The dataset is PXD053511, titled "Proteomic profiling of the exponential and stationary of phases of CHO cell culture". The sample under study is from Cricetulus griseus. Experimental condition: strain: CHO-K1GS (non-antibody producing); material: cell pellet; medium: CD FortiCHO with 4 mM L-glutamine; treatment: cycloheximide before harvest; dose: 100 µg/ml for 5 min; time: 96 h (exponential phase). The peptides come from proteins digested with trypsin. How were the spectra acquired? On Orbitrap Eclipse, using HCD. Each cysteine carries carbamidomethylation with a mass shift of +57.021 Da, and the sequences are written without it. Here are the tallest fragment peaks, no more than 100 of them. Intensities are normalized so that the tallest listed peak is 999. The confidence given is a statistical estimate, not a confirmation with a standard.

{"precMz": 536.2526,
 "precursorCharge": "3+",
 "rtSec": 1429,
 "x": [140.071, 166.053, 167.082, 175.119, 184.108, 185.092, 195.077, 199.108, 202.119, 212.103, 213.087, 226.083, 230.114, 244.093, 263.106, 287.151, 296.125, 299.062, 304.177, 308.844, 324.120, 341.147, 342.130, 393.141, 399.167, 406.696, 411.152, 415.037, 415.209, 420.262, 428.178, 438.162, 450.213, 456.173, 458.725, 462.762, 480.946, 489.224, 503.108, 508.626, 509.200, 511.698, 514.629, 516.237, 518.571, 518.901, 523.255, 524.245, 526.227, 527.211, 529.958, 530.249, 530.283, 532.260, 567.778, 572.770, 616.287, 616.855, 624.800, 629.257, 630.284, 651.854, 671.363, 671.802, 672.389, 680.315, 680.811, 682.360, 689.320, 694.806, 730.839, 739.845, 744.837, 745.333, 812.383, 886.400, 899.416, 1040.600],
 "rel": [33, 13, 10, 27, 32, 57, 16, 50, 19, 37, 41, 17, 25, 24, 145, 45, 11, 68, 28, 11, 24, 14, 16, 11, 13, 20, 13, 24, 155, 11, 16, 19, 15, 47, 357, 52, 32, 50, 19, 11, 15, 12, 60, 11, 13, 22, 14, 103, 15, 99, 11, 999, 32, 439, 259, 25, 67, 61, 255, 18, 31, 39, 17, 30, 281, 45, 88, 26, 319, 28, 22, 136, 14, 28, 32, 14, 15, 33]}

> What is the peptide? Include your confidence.
QTENAFSPSRPGCR
Probability: 99%
Not ruled out: none close

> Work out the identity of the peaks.
internal SP-H2O (167.08); y1+ (175.12); internal SP (185.09); a2+ (202.12); b2-H2O+ (212.10); b2-NH3+ (213.09); internal EN-H2O (226.08); b2+ (230.11); internal EN (244.09); b3-H2O+ (341.15); b3-NH3+ (342.13); y7-NH3++ (406.70); y7++ (415.21); y8-NH3++ (450.21); b4-NH3+ (456.17); y8++ (458.73); y4+ (489.22); y9-H2O++ (523.26); b5-H2O+ (526.23); b5-NH3+ (527.21); precursor-H2O+++ (530.25); y9++ (532.26); y10++ (567.78); y11-NH3++ (616.29); y11++ (624.80); y12-H2O++ (680.32); y12-NH3++ (680.81); y12++ (689.32); y13-H2O++ (730.84); y13++ (739.85); y7-NH3+ (812.38); y8-NH3+ (899.42)

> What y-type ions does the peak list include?
y1, y4, y7, y8, y9, y10, y11, y12 and y13.

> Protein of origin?
Caldesmon isoform X1 (Cald1, A0A9J7EZD5), residues 273 to 286 (shared; other genes: 2).

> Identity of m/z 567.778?
m/z 567.778 is y10++: the last 10 residues (AFSPSRPGCR), charge 2+.